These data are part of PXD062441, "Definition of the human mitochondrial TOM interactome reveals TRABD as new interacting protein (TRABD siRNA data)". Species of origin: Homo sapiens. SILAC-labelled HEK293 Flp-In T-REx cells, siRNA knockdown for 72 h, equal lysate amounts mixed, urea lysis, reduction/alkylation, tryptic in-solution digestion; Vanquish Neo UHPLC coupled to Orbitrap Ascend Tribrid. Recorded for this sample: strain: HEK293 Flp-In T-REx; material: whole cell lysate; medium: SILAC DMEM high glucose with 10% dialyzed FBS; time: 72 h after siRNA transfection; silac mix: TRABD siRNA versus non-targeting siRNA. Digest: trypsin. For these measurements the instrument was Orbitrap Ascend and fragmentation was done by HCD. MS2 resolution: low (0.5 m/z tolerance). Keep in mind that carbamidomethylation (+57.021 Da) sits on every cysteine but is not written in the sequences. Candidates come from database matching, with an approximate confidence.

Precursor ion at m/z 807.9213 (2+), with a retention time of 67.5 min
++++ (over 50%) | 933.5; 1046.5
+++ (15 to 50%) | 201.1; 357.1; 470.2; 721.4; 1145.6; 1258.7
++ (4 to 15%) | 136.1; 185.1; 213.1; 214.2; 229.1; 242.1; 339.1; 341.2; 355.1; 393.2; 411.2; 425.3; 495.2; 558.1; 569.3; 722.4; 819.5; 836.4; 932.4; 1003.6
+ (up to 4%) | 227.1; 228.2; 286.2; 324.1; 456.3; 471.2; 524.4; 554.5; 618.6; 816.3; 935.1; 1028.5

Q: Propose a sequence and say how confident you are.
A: DLQLVLPDYFPER[Label:13C(6)15N(4)] (confident)

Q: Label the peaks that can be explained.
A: 136.1 -> Y immonium, 185.1 -> y1, 201.1 -> a2, 229.1 -> b2, 339.1 -> b3-H2O, 357.1 -> b3, 393.2 -> y3-H2O, 411.2 -> y3, 470.2 -> b4, 471.2 -> b4 M+1, 569.3 -> b5, 721.4 -> y5, 722.4 -> y5 M+1, 819.5 -> y6-NH3, 836.4 -> y6, 933.5 -> y7, 1028.5 -> y8-H2O, 1046.5 -> y8, 1145.6 -> y9, 1258.7 -> y10

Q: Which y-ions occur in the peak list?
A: y1, y3, y5, y6, y7, y8, y9 and y10.

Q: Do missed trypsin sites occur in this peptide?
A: None present.

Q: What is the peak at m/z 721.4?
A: m/z 721.4 is identified as y5, representing the last 5 residues (YFPER), charge 1+.

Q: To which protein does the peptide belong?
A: BTB/POZ domain-containing protein KCTD12 (KCTD12, Q96CX2), residues 98 to 110.